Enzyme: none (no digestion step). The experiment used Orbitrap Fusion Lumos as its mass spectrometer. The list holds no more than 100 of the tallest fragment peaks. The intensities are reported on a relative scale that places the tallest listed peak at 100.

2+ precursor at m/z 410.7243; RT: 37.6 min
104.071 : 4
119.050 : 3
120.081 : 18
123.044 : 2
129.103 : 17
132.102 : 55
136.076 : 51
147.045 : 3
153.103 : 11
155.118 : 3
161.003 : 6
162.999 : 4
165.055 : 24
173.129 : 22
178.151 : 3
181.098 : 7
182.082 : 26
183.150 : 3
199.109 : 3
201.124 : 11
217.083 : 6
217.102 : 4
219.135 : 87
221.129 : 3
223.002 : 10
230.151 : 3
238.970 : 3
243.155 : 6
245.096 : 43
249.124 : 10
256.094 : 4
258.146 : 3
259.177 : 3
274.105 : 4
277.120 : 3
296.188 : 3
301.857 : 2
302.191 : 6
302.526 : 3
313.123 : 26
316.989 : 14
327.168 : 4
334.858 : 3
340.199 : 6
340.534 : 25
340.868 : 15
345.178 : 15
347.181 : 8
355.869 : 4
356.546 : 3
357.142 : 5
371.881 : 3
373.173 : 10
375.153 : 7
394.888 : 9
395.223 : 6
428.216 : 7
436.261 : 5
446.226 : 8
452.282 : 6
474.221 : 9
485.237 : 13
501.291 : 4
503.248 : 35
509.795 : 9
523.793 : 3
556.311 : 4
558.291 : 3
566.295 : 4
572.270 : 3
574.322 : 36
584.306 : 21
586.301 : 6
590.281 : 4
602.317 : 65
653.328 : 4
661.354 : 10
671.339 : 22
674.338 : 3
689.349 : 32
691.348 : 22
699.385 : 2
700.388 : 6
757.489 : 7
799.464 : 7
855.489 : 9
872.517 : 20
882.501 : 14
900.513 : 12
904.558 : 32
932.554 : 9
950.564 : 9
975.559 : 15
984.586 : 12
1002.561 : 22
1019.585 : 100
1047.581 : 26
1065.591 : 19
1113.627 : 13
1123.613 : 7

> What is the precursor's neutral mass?
Evaluating 2 × (m/z − 1.00728) gives 819.434 Da.

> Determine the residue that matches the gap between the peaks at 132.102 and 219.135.
Peak-to-peak difference 87.033; matches serine (S), residue mass 87.032.

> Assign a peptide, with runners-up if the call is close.
1. KTDTGVSL (confidence 0.99)

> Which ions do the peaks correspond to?
| m/z | ion |
|---|---|
| 219.135 | y2 |
| 602.317 | b6 |
| 132.102 | y1 |
| 574.322 | a6 |
| 503.248 | b5 |
| 689.349 | b7 |
| 671.339 | b7-H2O |
| 584.306 | b6-H2O |
| 345.178 | b3 |
| 485.237 | b5-H2O |
| 201.124 | y2-H2O |
| 373.173 | internal DTGV |
| 661.354 | a7 |
| 446.226 | b4 |
| 375.153 | internal TDTG |
| 428.216 | b4-H2O |
| 274.105 | internal DTG |
| 256.094 | internal DTG-H2O |
| 327.168 | b3-H2O |
| 230.151 | b2 |
| 674.338 | y7-H2O |
| 258.146 | internal TGV |